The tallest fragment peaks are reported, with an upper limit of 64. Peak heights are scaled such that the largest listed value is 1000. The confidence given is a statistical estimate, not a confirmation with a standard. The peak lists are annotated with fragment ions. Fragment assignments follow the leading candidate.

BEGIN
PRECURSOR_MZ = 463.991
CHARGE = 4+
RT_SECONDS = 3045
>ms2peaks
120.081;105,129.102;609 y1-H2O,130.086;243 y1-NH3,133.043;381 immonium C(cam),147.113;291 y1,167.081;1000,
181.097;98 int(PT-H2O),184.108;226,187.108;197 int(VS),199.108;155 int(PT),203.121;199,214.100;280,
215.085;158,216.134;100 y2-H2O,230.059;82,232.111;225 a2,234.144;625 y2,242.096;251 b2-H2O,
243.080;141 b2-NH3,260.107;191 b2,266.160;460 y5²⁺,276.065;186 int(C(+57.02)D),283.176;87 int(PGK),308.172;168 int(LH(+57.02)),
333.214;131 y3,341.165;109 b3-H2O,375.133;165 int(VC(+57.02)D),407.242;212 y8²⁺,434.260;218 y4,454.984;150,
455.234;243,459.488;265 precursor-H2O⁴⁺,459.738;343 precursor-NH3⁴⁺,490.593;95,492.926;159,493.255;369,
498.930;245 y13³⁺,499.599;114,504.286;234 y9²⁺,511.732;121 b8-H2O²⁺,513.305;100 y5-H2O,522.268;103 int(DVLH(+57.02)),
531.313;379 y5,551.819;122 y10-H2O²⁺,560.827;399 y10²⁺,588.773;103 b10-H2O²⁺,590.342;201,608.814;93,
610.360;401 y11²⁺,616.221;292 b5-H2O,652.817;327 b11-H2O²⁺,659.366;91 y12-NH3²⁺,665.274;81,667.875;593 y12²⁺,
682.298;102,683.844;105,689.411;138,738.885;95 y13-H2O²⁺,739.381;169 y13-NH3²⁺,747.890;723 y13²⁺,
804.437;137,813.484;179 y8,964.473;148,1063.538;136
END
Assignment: QMVC(+57.02)DVLH(+57.02)PGKPTVSK
Conf.: 0.90
Theoretical neutral mass: 1851.9335 Da; Share of listed intensity explained: 71%; Bond coverage: 12 of 15; From protein: 40S ribosomal protein S24 (LOC113494829, A0A7E5VLP1); Position in protein: 23-38; Precursor neutral mass: 1851.935 Da; Stretches of unproven order: Q1-M2, P9-K11

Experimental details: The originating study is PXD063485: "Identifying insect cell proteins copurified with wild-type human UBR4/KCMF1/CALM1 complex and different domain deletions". This one is from Trichoplusia ni. The sample: strain: High Five cells; material: purified recombinant human UBR4/KCMF1/CALM1 complex with copurified insect proteins; extract: HisTrap affinity and size-exclusion purification. For digestion, trypsin was used. Instrument: Orbitrap Exploris 480, HCD.